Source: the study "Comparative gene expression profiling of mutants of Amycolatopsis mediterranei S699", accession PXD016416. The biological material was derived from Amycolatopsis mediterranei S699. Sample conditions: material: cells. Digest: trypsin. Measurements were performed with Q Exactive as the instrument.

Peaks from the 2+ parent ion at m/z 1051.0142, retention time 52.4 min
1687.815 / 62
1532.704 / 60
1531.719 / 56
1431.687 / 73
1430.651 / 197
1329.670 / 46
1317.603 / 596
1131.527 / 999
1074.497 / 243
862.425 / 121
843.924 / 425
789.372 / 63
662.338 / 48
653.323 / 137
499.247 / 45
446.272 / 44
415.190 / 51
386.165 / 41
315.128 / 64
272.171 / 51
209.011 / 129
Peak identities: 446.272 y(4)+; 662.338 y(6)+; 862.425 y(8)+; 1074.497 y(10)+; 1131.527 y(11)+; 1317.603 y(12)+; 1531.719 y(14)+; 499.247 b(5)+; 653.323 b(7)-H2O+; 315.128 internal AQD; 386.165 internal AAQD
Candidate: LAAQDATLWGPDAESEASIR, 90%
Mods: none
Monoisotopic mass: 2100.0124 Da
Intensity explained: 67%
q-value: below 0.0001
Source protein: Glucose-6-phosphate isomerase (RAM_14265, A0A9R0NVF2)